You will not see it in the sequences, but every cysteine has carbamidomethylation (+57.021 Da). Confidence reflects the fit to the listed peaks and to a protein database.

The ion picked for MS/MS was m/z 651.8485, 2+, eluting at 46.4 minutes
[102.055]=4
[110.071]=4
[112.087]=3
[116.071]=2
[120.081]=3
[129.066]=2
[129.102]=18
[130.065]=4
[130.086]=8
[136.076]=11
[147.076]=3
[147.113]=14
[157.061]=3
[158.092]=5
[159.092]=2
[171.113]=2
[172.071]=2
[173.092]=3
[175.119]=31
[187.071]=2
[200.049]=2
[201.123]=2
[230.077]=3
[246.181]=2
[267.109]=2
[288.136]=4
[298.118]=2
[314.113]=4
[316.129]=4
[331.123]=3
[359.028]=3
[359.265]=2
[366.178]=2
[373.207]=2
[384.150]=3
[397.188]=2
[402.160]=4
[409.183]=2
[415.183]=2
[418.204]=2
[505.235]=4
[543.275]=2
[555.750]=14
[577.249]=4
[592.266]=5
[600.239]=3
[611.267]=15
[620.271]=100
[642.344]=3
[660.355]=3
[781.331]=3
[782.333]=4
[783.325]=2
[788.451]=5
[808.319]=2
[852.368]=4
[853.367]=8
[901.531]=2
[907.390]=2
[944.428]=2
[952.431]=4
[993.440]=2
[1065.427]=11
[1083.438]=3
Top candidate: GGDTAIKEGDLVK, 0.90
Formula: C55H95N15O21; Calculated mass: 1301.6827 Da; Precursor error: -0.2 ppm; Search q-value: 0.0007; Precursor neutral mass: 1301.682 Da
Interpreted peaks: {"y1-H2O": 129.10, "y1": 147.11, "y1-NH3": 130.09, "y7": 788.45, "immonium E": 102.06, "b5": 402.16, "b5-H2O": 384.15, "y6": 660.36, "y6-H2O": 642.34, "b3": 230.08, "b4": 331.12, "b10": 944.43, "y3": 359.27, "y8": 901.53, "y2": 246.18}

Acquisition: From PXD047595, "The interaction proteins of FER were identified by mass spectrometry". The sample analysed here came from Arabidopsis thaliana. Conditions of this sample: genotype: FER-GFP transgenic; treatment: FER-GFP pull-down. Peptides were generated by digestion with trypsin. Run on Q Exactive Plus, fragmented with HCD.